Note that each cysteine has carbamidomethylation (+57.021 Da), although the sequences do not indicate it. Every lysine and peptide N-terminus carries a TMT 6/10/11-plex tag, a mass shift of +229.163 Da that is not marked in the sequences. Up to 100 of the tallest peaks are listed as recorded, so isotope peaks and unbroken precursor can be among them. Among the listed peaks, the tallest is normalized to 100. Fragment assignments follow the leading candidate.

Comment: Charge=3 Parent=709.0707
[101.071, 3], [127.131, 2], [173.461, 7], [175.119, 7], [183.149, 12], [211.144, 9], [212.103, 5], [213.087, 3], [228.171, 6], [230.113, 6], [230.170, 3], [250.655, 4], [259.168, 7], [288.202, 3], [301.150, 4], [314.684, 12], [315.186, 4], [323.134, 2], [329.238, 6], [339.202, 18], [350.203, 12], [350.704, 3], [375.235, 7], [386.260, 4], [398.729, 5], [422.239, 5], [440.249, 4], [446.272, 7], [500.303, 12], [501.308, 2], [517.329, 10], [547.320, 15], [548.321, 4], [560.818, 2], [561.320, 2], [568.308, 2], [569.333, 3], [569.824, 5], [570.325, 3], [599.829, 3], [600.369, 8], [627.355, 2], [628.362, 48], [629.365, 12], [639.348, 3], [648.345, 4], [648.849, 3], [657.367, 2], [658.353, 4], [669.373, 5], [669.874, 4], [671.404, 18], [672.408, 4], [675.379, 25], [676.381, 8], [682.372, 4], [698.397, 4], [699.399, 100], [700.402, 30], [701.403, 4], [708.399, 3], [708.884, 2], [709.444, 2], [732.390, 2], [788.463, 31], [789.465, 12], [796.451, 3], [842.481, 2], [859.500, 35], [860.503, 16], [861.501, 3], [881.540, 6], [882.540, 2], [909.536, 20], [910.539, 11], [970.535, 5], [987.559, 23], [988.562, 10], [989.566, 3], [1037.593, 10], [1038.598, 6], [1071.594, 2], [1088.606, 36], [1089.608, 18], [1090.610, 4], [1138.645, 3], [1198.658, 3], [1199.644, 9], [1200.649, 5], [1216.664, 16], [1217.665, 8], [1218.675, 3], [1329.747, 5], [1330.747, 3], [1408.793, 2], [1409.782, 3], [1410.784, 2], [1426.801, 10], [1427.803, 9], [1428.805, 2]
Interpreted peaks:
- y1 +R, 175.119
- y2 +L, 288.202
- y3 +S, 375.235
- y4 +A, 446.272
- y5 +T, 547.320
- y6 +Q, 675.379
- y7 +L, 788.463
- y8 +A, 859.500
- y9 +Q, 987.559
- y10 +T, 1088.606
- y11 +Q, 1216.664
- y12 +L, 1329.747
- y13 +P, 1426.801
- b1 +V, 329.238
- b2 +G, 386.260
- b3 +N, 500.303
- b4 +Q, 628.362
- b5 +A, 699.399
- b6 +P, 796.451
- b7 +L, 909.536
- b8 +Q, 1037.593
- b9 +T, 1138.645
- y6-18, 657.367
- y6-17, 658.353
- y8-17, 842.481
- y9-17, 970.535
- y11-18, 1198.658
- y11-17, 1199.644
- y11-18^2+, 599.829
- y13-18, 1408.793
- y13-17, 1409.782
- b5-17, 682.372
- a4, 600.369
- a5, 671.404
- a7, 881.540
- int PL-28, 183.149
- int PL, 211.144
- int QT-18, 212.103
- int QT, 230.113
- int TQA, 301.150
- int PLQ, 339.202
- int PLQT, 440.249
- int PLQTQ, 568.308
- int PLQTQA, 639.348
- imm(Q), 101.071
- intact tag, 230.170
- tag reporter, 127.131
- b3 isotope, 501.308
- y5 isotope, 548.321
- b4 isotope, 629.365
- a5 isotope, 672.408
- y6 isotope, 676.381
- b5 isotope, 700.402
- b5 2nd isotope, 701.403
- y7 isotope, 789.465
- y8 isotope, 860.503
- y8 2nd isotope, 861.501
- a7 isotope, 882.540
- b7 isotope, 910.539
- y9 isotope, 988.562
- y9 2nd isotope, 989.566
- b8 isotope, 1038.598
- y10 isotope, 1089.608
- y10 2nd isotope, 1090.610
- y11-17 isotope, 1200.649
- y11 isotope, 1217.665
- y11 2nd isotope, 1218.675
- y12 isotope, 1330.747
- y13-17 isotope, 1410.784
- y13 isotope, 1427.803
- y13 2nd isotope, 1428.805
What it could be:
  VGNQAPLQTQALQTASLR | 99%
Modifications: only the fixed ones; Theoretical neutral mass: 2124.1854 Da; Intensity explained: 85%; Measured neutral mass: 2124.190 Da

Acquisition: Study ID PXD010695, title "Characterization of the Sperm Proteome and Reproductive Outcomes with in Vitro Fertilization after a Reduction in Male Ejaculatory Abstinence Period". The sample was taken from Homo sapiens. Experimental condition: material: sperm from semen; clinical group: normal. Digestion of the proteins employed trypsin. Fragmentation by HCD; spectra measured on Orbitrap Fusion.